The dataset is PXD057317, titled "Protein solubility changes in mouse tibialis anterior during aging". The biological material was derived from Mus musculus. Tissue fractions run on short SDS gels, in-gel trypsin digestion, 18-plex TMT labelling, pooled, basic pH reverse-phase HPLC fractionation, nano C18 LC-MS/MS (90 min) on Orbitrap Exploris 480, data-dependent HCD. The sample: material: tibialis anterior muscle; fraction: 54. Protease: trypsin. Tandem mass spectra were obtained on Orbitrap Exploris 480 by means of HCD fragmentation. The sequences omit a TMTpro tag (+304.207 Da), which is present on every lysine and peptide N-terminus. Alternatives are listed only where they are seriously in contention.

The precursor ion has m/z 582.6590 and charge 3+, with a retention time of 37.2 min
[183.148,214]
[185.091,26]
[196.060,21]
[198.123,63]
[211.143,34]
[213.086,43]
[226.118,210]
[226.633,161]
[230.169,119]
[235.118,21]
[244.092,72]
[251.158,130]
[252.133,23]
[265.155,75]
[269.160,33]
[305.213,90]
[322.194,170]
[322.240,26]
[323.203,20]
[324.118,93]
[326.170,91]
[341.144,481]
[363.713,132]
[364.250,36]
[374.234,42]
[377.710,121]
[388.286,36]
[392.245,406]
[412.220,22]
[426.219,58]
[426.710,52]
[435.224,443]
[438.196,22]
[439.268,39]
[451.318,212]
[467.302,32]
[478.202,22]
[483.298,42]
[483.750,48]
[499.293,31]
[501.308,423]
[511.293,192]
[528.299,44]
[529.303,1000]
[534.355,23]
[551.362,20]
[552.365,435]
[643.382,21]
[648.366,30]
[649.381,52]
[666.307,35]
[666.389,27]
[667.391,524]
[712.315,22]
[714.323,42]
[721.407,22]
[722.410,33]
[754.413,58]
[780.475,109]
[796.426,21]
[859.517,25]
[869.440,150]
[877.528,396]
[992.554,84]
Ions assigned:
b2	529.303
y3	667.391
internal-PQD	341.144
b5^2	435.224
y2	552.365
a2	501.308
b1	392.245
y5	877.528
internal-PI-CO	183.148
y1	451.318
internal-PQ	226.118
b2-H2O	511.293
b5	869.440
b4^2	377.710
y4	780.475
internal-DPI	326.170
whole tag	305.213
y6	992.554
b2^2	265.155
internal-QD	244.092
internal-PQ-CO	198.123
b5-H2O^2	426.219
b4	754.413
b5-NH3^2	426.710
y3-H2O	649.381
b6^2	483.750
internal-DP	213.086
y5^2	439.268
a1	364.250
internal-PQDPID	666.307
internal-PI	211.143
internal-DP-CO	185.091
y5-H2O	859.517
y2-H2O	534.355
internal-HPQD	478.202
internal-PQDP	438.196
internal-HP	235.118
Possible sequences:
  SHPQDPIDTK [99%]
Modified residues: only the fixed ones; Error: -3.0 ppm; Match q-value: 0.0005; Protein match: Glutamine--tRNA ligase (Qars1, Q8BML9); Residues: 96-105; Neutral mass: 1744.955 Da; Residues the ladder does not order: P3-Q4